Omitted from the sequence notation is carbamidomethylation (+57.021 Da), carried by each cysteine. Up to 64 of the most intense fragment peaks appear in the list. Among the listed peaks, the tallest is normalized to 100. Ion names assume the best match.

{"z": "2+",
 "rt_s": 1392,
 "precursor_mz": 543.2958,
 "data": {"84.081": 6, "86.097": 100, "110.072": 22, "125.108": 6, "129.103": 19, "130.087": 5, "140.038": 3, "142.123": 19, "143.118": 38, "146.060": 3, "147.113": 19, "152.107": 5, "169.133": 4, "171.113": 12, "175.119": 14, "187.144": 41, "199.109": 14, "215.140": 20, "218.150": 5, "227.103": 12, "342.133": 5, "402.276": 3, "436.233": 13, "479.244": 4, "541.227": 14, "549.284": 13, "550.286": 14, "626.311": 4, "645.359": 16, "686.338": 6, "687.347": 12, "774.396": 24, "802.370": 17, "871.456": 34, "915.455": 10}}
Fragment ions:
147.113 → y1 +K
218.150 → y2 +A
402.276 → y4 +AL
645.359 → y6 +DQ
774.396 → y7 +E
871.456 → y8 +P
436.233 → y8 2+
215.140 → b2 +LT
129.103 → y1-H2O
130.087 → y1-NH3
187.144 → a2
171.113 → int. TP-CO
199.109 → int. TP
227.103 → int. PE
342.133 → int. PED
541.227 → int. PEDQA
84.081 → K-NH3 immonium
86.097 → L/I immonium
Assignment: LTPEDQALAK
Probability: 99%
Modifications: none
Theoretical neutral mass: 1084.5764 Da
Precursor mass error: +0.6 ppm
Explained intensity: 65%
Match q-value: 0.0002
Observed mass: 1084.577 Da
Stretches of unproven order: L1-T2, D5-Q6, A7-L8

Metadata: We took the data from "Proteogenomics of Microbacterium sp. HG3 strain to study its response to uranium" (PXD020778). Organism of origin: Microbacterium sp. The sample: strain: HG3. Digested with trypsin. Instrument = Q Exactive HF.